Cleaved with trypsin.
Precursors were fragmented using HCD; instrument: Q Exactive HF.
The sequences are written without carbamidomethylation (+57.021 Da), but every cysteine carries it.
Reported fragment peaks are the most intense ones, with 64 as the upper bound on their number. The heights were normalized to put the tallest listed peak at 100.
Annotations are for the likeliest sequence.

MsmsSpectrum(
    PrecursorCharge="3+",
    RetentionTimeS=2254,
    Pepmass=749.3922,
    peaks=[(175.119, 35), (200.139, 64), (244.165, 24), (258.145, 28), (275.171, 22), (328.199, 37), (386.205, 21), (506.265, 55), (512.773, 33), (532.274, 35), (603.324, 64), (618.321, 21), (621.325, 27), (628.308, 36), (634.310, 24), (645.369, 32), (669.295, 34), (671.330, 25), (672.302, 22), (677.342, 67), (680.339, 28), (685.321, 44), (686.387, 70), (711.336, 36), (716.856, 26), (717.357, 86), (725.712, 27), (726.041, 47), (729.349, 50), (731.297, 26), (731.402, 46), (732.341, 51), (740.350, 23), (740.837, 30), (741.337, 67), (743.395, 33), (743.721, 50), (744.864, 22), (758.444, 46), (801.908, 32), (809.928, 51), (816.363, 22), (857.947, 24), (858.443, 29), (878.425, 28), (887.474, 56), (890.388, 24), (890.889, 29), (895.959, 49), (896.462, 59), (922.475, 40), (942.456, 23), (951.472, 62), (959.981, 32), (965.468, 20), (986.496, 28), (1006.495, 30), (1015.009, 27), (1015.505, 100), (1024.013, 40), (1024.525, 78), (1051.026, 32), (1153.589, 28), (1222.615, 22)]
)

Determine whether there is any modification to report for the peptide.
Negative.

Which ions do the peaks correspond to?
275.171: y2
532.274: y4
645.369: y5
758.444: y6
887.474: y7
1024.525: y8
512.773: y8++
1153.589: y9
809.928: y13++
895.959: y15++
959.981: y16++
1024.013: y17++
725.712: y18+++
200.139: b2
328.199: b3
628.308: b6
965.468: b9
1222.615: b11
680.339: b12++
744.864: b13++
857.947: b15++
922.475: b16++
986.496: b17++
258.145: y2-NH3
386.205: y3-NH3
858.443: y14-H2O++
951.472: y16-NH3++
1015.009: y17-H2O++
1015.505: y17-NH3++
671.330: b12-H2O++
743.395: precursor-H2O+++
743.721: precursor-NH3+++
726.041: y18+++ M+1
896.462: y15++ M+1

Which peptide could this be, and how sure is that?
* AKQQGDHSLKEHELLEQQK | very high, 99%